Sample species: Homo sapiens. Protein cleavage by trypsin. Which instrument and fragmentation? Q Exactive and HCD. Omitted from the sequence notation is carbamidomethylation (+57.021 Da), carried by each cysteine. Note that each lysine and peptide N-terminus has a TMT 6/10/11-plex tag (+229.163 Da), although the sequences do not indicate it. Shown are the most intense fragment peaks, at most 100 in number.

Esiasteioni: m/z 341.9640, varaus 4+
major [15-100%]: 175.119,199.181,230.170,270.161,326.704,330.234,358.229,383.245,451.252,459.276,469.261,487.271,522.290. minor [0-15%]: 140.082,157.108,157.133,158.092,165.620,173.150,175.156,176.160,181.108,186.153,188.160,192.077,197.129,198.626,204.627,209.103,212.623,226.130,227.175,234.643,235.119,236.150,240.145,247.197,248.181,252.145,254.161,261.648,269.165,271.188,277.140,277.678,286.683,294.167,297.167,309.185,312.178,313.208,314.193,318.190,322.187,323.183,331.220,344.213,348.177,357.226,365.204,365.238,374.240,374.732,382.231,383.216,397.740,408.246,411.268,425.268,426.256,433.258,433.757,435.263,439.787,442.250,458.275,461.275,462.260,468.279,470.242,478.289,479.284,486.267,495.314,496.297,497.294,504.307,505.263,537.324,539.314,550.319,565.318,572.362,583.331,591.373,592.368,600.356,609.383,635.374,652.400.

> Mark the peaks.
{"175.12": "y1 +R", "331.22": "y2 +R", "468.28": "y3 +H", "234.64": "y3²⁺", "539.31": "y4 +A", "270.16": "y4²⁺", "652.40": "y5 +L", "326.70": "y5²⁺", "383.25": "y6²⁺ +L", "439.79": "y7²⁺ +I", "504.31": "y8²⁺ +E", "358.23": "b1 +Q", "487.27": "b2 +E", "600.36": "b3 +I", "157.11": "y1-H2O", "158.09": "y1-NH3", "313.21": "y2-H2O", "314.19": "y2-NH3", "451.25": "y3-NH3", "226.13": "y3-NH3²⁺", "522.29": "y4-NH3", "261.65": "y4-NH3²⁺", "635.37": "y5-NH3", "318.19": "y5-NH3²⁺", "374.73": "y6-NH3²⁺", "469.26": "b2-H2O", "470.24": "b2-NH3", "583.33": "b3-NH3", "330.23": "a1", "459.28": "a2", "572.36": "a3", "181.11": "AH-CO internal", "199.18": "IL-CO internal", "209.10": "AH internal", "227.18": "IL internal", "294.17": "HR internal", "322.19": "LAH internal", "365.20": "AHR internal", "478.29": "LAHR internal", "230.17": "cleaved tag"}

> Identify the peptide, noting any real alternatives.
1. QEILLAHRR (99%)